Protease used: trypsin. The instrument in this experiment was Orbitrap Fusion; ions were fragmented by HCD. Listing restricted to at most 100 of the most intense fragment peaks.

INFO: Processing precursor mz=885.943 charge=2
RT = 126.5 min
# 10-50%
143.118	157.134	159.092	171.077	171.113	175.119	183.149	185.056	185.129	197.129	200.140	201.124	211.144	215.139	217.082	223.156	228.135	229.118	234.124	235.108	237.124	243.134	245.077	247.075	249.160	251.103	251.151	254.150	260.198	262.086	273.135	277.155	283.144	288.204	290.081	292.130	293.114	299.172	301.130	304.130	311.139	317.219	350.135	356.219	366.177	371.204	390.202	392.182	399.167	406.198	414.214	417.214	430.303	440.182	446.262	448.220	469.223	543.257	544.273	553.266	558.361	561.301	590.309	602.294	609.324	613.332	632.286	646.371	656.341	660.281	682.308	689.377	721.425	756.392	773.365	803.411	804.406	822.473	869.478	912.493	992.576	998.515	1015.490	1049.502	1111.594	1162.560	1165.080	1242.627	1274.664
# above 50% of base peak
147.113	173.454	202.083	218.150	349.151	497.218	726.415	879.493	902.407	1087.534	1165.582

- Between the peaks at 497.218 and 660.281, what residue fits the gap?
  Taking the difference yields 163.063, in agreement with tyrosine (Y), residue mass 163.063.

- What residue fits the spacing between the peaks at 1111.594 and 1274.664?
  The gap is 163.070, which matches tyrosine (Y), residue mass 163.063.

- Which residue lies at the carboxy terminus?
  K = lysine.

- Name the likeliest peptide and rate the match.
  1) MDLHYLEIFYEVAK (0.99)

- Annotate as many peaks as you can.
  147.11 = y(1) | 902.41 = b(7) | 218.15 = y(2) | 497.22 = b(4) | 469.22 = a(4) | 1015.49 = b(8) | 1111.59 = y(9) | 660.28 = b(5) | 200.14 = y(2)-H2O | 1162.56 = b(9) | 317.22 = y(3) | 773.37 = b(6) | 201.12 = y(2)-NH3 | 632.29 = a(5) | 1274.66 = y(10) | 414.21 = internal LHY | 406.20 = internal YLE | 440.18 = internal FYE | 247.08 = b(2) | 609.32 = y(5) | 446.26 = y(4) | 756.39 = y(6) | 366.18 = internal DLH | 998.52 = y(8) | 553.27 = internal EIFY | 543.26 = internal HYLE | 869.48 = y(7) | 356.22 = internal LEI | 392.18 = internal YEV | 390.20 = internal EIF
Probable second peptide in the scan: SNFVITC(+57.02)ESLYADYLGTYQGIIK, 3+, precursor 885.77. Ions: 202.08 = b(2) | 260.20 = y(2) | 349.15 = b(3) | 430.30 = y(4) | 448.22 = b(4) | 558.36 = y(5) | 561.30 = b(5) | 721.43 = y(6) | 822.47 = y(7) | 879.49 = y(8) | 992.58 = y(9)